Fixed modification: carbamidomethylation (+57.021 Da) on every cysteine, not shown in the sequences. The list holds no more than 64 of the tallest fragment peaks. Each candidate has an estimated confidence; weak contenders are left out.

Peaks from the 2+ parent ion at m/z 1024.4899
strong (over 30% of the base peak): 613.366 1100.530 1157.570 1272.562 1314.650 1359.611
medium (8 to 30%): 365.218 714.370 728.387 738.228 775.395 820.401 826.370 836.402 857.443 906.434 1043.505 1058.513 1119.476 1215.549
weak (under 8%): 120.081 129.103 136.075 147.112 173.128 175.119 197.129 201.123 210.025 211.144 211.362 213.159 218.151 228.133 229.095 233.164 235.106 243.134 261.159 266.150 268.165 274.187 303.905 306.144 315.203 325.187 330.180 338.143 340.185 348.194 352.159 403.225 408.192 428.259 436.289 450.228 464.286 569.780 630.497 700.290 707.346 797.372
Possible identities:
1) FLSLNNSGN[+0.9840]GWEDPIEVR (prob. 0.99)
Precursor error: +0.3 ppm | Matched intensity: 57% | Backbone bonds with an ion: 13 of 17 | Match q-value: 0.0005 | Protein: Uncharacterized protein (PPAR00522_LOCUS15349, A0A7S0VA47) | Neutral mass: 2046.965 Da
Fragment ions: 120.08 F immonium, 173.13 internal LS-CO, 175.12 y1, 201.12 internal LS, 211.14 internal PI, 228.13 internal LN, 233.16 a2, 243.13 internal IE, 261.16 b2, 274.19 y2, 330.18 b3-H2O, 340.19 internal PIE, 348.19 b3, 403.23 y3, 613.37 y5, 728.39 y6, 857.44 y7, 1043.51 y8, 1100.53 y9, 1215.55 y10, 1272.56 y11, 1359.61 y12

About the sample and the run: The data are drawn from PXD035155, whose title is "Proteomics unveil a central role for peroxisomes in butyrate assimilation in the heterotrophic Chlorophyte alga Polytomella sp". Source organism: Polytomella sp. SAG 198.80. Sample details: strain: SAG 198.80; material: cells; medium: HBP medium with butyrate (1 gC/L); time: exponential growth phase. Digestion was done with trypsin. Tandem mass spectra were obtained on Q Exactive HF.